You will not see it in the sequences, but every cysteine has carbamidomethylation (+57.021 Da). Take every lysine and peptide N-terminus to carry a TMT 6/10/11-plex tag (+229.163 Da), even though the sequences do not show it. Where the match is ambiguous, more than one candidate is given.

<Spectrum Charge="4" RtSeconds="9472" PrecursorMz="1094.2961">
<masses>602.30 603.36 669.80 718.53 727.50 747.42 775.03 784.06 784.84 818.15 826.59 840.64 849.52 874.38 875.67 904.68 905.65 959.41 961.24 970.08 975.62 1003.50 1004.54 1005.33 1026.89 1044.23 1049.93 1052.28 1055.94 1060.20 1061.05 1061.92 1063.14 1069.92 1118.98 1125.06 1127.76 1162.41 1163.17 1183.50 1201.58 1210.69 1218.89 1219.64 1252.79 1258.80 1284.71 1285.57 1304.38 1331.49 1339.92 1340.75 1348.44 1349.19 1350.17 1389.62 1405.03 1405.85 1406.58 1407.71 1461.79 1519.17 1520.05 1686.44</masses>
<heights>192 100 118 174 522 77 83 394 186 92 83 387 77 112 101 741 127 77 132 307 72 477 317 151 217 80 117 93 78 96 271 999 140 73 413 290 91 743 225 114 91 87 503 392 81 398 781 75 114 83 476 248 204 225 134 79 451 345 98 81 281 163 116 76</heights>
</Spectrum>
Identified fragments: y12 1406.58, y13²⁺ +S 747.42, y19²⁺ 1061.05, y21²⁺ +SD 1162.41, y22²⁺ +L 1218.89, y24²⁺ +QM 1348.44, y25²⁺ +L 1405.03, y30²⁺ 1686.44, b4 602.30, b7 +GSQ 874.38, b8 +E 1003.50, b10 +PT 1201.58, b11²⁺ +H 669.80, b12²⁺ +D 727.50, b13²⁺ +I 784.06, b14²⁺ +L 840.64, b15²⁺ +Q 904.68, b16²⁺ +M 970.08, b17²⁺ +L 1026.89, b18²⁺ +S 1069.92, b19²⁺ +D 1127.76, y12-NH3 1389.62, y19-H2O²⁺ 1052.28, a8 975.62, b10-H2O or b31-H2O³⁺ 1183.50, y27²⁺ or b27-H2O²⁺ 1519.17, b4 iso1 603.36, b8 iso1 1004.54, y12 iso1 1407.71
Proposed peptide: VSADGSQEPTHDILQMLSDLQESVASSRPQEVSAYLTR (prob. 99%)
PTMs: only the fixed ones
Precursor error: -2.2 ppm
Bonds covered: 15 of 37
Observed mass: 4373.155 Da

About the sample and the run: Sample from Homo sapiens. Recorded for this sample: fraction: 18. The proteins had been digested by trypsin. Instrument and fragmentation method: Orbitrap Fusion Lumos, CID. MS2 resolution: low (0.5 m/z tolerance).